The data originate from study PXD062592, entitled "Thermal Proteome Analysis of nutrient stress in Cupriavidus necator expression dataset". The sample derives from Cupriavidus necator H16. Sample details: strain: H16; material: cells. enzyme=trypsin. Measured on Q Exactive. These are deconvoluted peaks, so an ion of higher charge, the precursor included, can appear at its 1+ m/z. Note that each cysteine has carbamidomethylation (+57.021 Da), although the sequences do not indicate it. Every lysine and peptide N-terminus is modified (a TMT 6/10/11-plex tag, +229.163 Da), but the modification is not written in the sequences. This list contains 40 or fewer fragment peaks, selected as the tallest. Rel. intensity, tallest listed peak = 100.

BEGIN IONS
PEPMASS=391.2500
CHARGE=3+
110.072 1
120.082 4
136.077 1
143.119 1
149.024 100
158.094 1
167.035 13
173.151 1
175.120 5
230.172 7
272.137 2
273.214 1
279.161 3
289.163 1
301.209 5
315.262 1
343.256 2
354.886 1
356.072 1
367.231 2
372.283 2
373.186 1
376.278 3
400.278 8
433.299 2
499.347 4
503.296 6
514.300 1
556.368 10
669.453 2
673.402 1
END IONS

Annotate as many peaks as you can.
175.120 y1 +R; 289.163 y2 +N; 503.296 y4 +IT; 673.402 y6 +GI; 301.209 b1 +A; 400.278 b2 +V; 499.347 b3 +V; 556.368 b4 +G; 669.453 b5 +I; 158.094 y1-17; 272.137 y2-17; 373.186 y3-17; 273.214 a1; 372.283 a2; 230.172 whole tag

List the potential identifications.
AVVGIITNR [99%]

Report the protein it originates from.
Inosine-5'-monophosphate dehydrogenase (guaB, Q0KA41), residues 127 to 135.